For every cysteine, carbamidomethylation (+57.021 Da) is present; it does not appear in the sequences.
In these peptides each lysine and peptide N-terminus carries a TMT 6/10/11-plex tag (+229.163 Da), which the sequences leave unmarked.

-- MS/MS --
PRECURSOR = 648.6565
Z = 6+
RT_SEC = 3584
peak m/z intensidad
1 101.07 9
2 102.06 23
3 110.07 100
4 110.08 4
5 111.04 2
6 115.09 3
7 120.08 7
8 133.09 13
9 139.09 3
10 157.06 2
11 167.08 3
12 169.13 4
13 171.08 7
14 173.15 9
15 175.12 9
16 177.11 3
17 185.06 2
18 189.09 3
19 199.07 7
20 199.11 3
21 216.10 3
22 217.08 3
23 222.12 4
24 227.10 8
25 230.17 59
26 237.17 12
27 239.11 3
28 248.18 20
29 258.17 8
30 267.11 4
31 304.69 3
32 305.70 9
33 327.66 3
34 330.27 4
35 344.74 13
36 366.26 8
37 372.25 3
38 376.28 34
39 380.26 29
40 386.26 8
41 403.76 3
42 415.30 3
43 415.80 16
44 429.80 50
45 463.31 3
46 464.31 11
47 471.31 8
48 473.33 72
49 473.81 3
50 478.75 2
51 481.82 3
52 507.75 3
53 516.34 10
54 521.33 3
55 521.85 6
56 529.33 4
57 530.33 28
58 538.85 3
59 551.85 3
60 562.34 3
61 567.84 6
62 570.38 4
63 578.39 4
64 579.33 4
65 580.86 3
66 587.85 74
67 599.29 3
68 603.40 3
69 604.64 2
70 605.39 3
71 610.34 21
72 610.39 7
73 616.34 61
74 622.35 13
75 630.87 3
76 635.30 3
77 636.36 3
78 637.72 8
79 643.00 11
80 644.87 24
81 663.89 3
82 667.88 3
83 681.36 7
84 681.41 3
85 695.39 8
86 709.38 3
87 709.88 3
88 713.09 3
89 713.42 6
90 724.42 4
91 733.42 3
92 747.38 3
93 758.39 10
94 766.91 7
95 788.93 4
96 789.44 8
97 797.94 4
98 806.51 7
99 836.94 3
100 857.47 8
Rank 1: TKAVSNDNEDTNGDGVHEITSRDS[Phospho]PVHPK
ID confidence: 55%
Alternative assignments: TKAVSNDNEDTNGDGVHEITS[Phospho]RDSPVHPK - 20%; TKAVSNDNEDTNGDGVHEIT[Phospho]SRDSPVHPK - 15%
Too few site-determining ions to place the modification firmly.
Protein match: Jouberin (Ahi1, Q8K3E5); Position in protein: 158-186; Organism: Mus musculus; Observed mass: 3885.895 Da
Peak labels, taking the likeliest candidate: 102.06 -> imm. E, 110.07 -> imm. H, 171.08 -> internal TS-H2O, 189.09 -> internal TS, 199.07 -> internal DT-H2O, 216.10 -> internal TN, 217.08 -> internal DT, 230.17 -> intact tag, 237.17 -> y2 2+, 239.11 -> internal HE-CO, 267.11 -> internal HE, 305.70 -> y3 2+, 344.74 -> b2 2+, 376.28 -> y1, 380.26 -> b3 2+, 403.76 -> y5 2+, 429.80 -> b4 2+, 464.31 -> b5-H2O 2+, 473.33 -> y2, 521.33 -> b6-H2O 2+, 530.33 -> b6 2+, 579.33 -> b7-NH3 2+, 587.85 -> b7 2+, 604.64 -> y13 3+, 610.39 -> y3, 636.36 -> b8-NH3 2+, 644.87 -> b8 2+, 667.88 -> y10-H3PO4 2+, 709.38 -> b9 2+, 709.88 -> b9 2+ iso1, 724.42 -> y11-H3PO4 2+, 758.39 -> b10-NH3 2+, 766.91 -> b10 2+, 788.93 -> y12-H3PO4 2+, 806.51 -> y5, 857.47 -> y13-H3PO4 2+

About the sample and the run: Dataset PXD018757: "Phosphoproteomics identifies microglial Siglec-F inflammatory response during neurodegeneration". Sample origin: Mus musculus. Recorded for this sample: method: TMT labelled, phosphopeptide enrichment, LC-MS/MS. Protein cleavage by trypsin. Ions fragmented via HCD.